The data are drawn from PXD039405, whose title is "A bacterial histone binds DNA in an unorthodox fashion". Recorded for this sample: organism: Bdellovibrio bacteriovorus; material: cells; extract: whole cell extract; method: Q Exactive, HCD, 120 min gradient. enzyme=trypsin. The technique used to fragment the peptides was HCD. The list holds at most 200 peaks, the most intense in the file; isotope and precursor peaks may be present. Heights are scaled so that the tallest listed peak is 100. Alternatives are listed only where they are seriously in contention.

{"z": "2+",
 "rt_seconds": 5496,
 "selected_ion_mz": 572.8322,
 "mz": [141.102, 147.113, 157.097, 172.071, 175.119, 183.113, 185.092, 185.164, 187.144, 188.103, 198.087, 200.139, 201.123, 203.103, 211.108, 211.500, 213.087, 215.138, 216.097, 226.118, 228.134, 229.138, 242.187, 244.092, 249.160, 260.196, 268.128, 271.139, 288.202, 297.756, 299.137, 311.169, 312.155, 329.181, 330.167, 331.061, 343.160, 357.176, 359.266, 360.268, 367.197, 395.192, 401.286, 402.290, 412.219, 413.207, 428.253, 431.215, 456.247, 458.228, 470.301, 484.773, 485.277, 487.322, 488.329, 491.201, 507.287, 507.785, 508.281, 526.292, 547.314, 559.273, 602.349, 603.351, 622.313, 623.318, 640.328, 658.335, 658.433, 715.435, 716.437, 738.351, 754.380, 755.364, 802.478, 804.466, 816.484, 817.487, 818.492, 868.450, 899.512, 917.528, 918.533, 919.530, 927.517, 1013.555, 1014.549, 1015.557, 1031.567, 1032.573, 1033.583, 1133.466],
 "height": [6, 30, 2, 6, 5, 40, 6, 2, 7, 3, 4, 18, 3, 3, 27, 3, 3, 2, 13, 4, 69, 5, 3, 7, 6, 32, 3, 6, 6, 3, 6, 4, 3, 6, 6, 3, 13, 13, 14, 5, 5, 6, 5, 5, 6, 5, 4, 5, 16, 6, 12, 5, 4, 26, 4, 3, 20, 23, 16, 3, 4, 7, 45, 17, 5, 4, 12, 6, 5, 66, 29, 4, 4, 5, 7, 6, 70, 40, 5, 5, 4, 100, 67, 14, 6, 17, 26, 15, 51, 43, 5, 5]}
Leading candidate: INTTLDQVLK
Confidence: secure
Also possible: nothing close
PTMs: none
Chemical formula: C50H89N13O17
Theoretical neutral mass: 1143.6499 Da
Precursor error: -0.1 ppm
Share of listed intensity explained: 82%
Bonds covered: 9 of 9
Neutral mass: 1143.650 Da
Residues the ladder does not order: none
Ions assigned: 147.113 is y1, 185.092 is internal TT-H2O, 187.144 is internal TL-CO, 188.103 is internal NT-CO, 198.087 is internal NT-H2O, 200.139 is a2, 203.103 is internal TT, 211.108 is b2-NH3, 215.138 is internal TL, 216.097 is internal NT, 228.134 is b2, 229.138 is b2 M+1, 242.187 is y2-H2O, 244.092 is internal DQ, 260.196 is y2, 311.169 is b3-H2O, 312.155 is b3-NH3, 329.181 is b3, 330.167 is internal TLD, 343.160 is internal DQV, 357.176 is internal LDQ, 359.266 is y3, 360.268 is y3 M+1, 412.219 is b4-H2O, 413.207 is b4-NH3, 431.215 is internal TTLD, 456.247 is internal LDQV, 470.301 is y4-NH3, 487.322 is y4, 488.329 is y4 M+1, 507.287 is y9-H2O++, 507.785 is y9-H2O++ M+1, 526.292 is b5-NH3, 602.349 is y5, 603.351 is y5 M+1, 640.328 is b6-H2O, 658.335 is b6, 715.435 is y6, 716.437 is y6 M+1, 816.484 is y7, 817.487 is y7 M+1, 818.492 is y7 M+2, 868.450 is b8-NH3, 899.512 is y8-H2O, 917.528 is y8, 918.533 is y8 M+1, 919.530 is y8 M+2, 1013.555 is y9-H2O, 1014.549 is y9-NH3, 1015.557 is y9-NH3 M+1, 1031.567 is y9, 1032.573 is y9 M+1, 1033.583 is y9 M+2